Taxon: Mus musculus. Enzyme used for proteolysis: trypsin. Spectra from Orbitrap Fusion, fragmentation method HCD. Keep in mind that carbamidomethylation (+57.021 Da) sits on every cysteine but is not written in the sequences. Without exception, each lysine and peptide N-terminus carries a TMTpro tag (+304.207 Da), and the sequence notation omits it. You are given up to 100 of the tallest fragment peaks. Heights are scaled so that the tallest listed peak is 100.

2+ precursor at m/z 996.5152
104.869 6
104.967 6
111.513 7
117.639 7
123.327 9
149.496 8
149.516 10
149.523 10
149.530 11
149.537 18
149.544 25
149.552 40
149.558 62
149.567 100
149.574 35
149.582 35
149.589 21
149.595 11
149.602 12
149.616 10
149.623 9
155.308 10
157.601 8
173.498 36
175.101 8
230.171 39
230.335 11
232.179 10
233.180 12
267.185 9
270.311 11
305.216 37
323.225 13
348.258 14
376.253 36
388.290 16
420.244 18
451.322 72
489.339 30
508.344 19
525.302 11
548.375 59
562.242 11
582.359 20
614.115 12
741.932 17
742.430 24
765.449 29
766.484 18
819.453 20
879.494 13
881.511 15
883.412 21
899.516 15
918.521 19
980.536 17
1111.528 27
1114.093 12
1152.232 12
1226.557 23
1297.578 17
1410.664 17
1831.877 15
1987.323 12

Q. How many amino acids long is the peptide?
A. It contains 12 residues.

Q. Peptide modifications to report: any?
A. None to report.

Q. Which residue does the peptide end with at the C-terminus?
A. Lysine, i.e. K.

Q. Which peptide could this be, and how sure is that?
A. {"DEGNYLDDALMK": 0.99}

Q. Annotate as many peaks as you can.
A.
- y1, 451.322
- y2, 582.359
- y4, 766.484
- y5, 881.511
- b1, 420.244
- b5, 883.412
- b7, 1111.528
- b8, 1226.557
- b9, 1297.578
- b10, 1410.664
- tag ion, 305.216